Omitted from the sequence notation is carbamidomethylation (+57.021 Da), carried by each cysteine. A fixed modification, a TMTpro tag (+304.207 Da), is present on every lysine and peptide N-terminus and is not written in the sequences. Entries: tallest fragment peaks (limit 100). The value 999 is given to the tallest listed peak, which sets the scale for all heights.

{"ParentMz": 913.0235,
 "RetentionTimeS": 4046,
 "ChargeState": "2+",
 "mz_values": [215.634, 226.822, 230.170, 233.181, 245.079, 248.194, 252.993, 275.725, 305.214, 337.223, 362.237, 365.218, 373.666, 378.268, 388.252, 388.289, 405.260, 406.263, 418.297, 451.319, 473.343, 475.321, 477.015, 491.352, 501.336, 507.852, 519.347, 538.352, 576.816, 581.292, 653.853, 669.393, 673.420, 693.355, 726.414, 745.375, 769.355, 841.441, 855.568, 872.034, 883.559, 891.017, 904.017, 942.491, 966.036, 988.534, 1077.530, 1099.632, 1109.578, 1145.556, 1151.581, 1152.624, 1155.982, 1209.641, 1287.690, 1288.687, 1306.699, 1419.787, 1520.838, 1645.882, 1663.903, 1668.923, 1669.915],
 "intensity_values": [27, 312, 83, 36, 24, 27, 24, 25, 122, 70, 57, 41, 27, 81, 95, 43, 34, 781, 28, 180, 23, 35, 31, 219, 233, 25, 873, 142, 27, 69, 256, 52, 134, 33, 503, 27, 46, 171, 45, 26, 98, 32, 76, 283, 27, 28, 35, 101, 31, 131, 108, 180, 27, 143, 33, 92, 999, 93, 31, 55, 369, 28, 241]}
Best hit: TIPGPITDGMSK, probability 0.99
Modifications: only the fixed ones | Precursor mass error: +0.7 ppm | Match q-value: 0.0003 | From protein: YkuD domain-containing protein (Bd1176, Q6MNR2) | Position in protein: 221-232
Fragment ions: 305.21 (whole tag), 365.22 (int. IPGP), 378.27 (a1), 406.26 (b1), 451.32 (y1), 491.35 (a2), 501.34 (b2-H2O), 519.35 (b2), 538.35 (y2), 576.82 (y8 2+), 581.29 (int. PGPITD), 653.85 (y10 2+), 669.39 (y3), 673.42 (b4), 726.41 (y4), 841.44 (y5), 855.57 (a6), 883.56 (b6), 904.02 (precursor-H2O 2+), 942.49 (y6), 1099.63 (b8), 1152.62 (y8), 1209.64 (y9), 1287.69 (b10), 1288.69 (y10-H2O), 1306.70 (y10), 1419.79 (y11)

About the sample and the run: Material from Bdellovibrio bacteriovorus HD100 was analysed. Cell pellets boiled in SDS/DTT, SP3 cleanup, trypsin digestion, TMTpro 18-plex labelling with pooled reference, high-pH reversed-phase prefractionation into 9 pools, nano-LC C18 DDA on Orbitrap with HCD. The sample: strain: HD100 and K-12 MG1655; material: cell pellet; genotype: wild type; medium: Ca/HEPES buffer. Digestion was done with trypsin. What were the spectra measured on? Orbitrap Fusion Lumos.